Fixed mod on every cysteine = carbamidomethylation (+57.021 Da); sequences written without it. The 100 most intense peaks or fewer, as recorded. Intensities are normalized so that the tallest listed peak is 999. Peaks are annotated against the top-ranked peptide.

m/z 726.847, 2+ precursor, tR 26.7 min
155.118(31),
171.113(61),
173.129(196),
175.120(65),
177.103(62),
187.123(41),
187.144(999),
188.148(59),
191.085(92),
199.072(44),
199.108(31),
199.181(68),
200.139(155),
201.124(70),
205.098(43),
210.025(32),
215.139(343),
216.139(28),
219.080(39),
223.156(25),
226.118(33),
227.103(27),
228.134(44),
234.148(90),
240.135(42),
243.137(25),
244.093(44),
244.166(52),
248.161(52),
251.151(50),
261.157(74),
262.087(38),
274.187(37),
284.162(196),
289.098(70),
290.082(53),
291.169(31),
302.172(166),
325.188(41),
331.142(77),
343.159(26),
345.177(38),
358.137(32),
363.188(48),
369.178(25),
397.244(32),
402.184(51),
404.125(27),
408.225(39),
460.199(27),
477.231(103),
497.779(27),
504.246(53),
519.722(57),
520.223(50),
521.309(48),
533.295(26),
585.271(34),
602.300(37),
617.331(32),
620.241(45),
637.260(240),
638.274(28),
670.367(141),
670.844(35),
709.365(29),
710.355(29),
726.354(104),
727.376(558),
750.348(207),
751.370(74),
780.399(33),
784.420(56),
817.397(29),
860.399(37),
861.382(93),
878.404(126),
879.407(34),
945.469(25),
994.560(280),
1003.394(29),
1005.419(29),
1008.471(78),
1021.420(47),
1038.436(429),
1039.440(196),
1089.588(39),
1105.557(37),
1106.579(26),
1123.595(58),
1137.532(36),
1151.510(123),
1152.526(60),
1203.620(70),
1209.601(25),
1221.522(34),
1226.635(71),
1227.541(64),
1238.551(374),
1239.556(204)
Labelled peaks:
  234.148 y2 +SK
  363.188 y3 +E
  477.231 y4 +N
  637.260 y5 +C
  750.348 y6 +L
  878.404 y7 +Q
  1038.436 y8 +C
  519.722 y8 2+
  1151.510 y9 +L
  1238.551 y10 +S
  215.139 b2 +TL
  302.172 b3 +S
  345.177 y3-H2O
  620.241 y5-NH3
  860.399 y7-H2O
  861.382 y7-NH3
  1221.522 y10-NH3
  284.162 b3-H2O
  397.244 b4-H2O
  187.144 a2
  173.129 internal LS-CO
  201.124 internal LS
  244.093 internal NE
  289.098 internal CQ
  402.184 internal LCQ
  404.125 internal CNE
  188.148 a2 isotope
  520.223 y8 2+ isotope
  879.407 y7 isotope
  1039.440 y8 isotope
  1239.556 y10 isotope
Call: TLSLCQLCNESK (0.99)
Modified residues: only the fixed ones | Molecular formula: C58H101N17O22S2 | Share of listed intensity explained: 55% | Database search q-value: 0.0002 | Measured neutral mass: 1451.679 Da | Order not fixed by the main ion series: T1-L2, S11-K12
Probably mixed in: VACEPINPSELPK, 2+, precursor 727.37. Ions: b2 171.113, y2 244.166, b3 331.142, y7 784.420, y9 994.560, y10 1123.595

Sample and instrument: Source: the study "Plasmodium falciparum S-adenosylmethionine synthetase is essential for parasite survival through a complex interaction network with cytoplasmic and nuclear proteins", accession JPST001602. The sample: organism: Plasmodium falciparum; strain: NF54; extract: streptavidin pull-down of biotinylated proteins; method: nanoLC-MS/MS Orbitrap Exploris 480 DDA positive mode. The digestion used trypsin. The spectra were recorded with HCD fragmentation.